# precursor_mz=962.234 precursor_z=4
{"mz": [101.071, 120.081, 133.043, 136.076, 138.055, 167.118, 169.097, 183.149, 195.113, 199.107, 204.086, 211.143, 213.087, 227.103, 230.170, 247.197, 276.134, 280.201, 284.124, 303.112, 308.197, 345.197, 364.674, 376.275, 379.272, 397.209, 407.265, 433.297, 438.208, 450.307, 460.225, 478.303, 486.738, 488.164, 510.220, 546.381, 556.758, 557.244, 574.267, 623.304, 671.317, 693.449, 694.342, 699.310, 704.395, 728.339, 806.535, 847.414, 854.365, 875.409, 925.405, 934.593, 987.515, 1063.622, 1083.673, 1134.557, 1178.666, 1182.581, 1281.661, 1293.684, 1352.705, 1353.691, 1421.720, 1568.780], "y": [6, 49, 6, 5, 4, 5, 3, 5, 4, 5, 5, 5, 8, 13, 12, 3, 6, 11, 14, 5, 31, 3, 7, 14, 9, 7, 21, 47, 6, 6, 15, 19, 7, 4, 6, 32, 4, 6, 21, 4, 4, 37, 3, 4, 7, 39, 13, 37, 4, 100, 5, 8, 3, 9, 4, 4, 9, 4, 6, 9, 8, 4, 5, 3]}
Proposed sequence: [TMT6plex]-DDNPGFPPLVAPEPDALC[Carbamidomethyl]AAFQDN[Deamidated]EQLFLGK[TMT6plex] with an M+1 precursor, more likely than not, 80%; alternatively [TMT6plex]-DDNPGFPPLVAPEPDALC[Carbamidomethyl]AAFQ[Deamidated]DN[Deamidated]EQLFLGK[TMT6plex], less likely, 5%
From protein: Albumin (ALB, P49822); Protein's organism: Canis lupus
Peak identities for the first candidate: immonium Q = 101.071; immonium F = 120.081; immonium C(cam) = 133.043; PP-CO internal = 167.118; AP internal = 169.097; PL-CO internal = 183.149; PP internal = 195.113; PE-CO internal = 199.107; PL internal = 211.143; PD internal = 213.087; PE internal = 227.103; cleaved tag = 230.170; FQ internal = 276.134; PDA internal = 284.124; C[Carbamidomethyl]AA internal = 303.112; PPL internal = 308.197; b1 = 345.197; y1 = 376.275; VAPE internal = 397.209; PPLV internal = 407.265; y2 = 433.297; b2 = 460.225; PPLVA internal = 478.303; QDN[Deamidated]E internal = 488.164; PEPDA internal = 510.220; y3 = 546.381; b3-NH3 = 557.244; b3 = 574.267; PEPDAL internal = 623.304; b4 = 671.317; y4 = 693.449; b5 = 728.339; y5 = 806.535; a6 = 847.414; b6 = 875.409; y6 = 934.593; y7 = 1063.622; y8 = 1178.666; b10 = 1281.661; y9 = 1293.684; b11 = 1352.705

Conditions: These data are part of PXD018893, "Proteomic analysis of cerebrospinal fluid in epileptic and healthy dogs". The sample was prepared from Canis lupus familiaris. Cerebrospinal fluid proteomes of healthy dogs, dogs with idiopathic epilepsy with or without antiepileptic medication, and dogs with seizures due to structural brain abnormalities were compared. Individual samples were TMT-labelled and multiplexed with a pooled internal standard. Recorded for this sample: material: cerebrospinal fluid. Digestion protease: trypsin. Data were collected on Q Exactive Plus.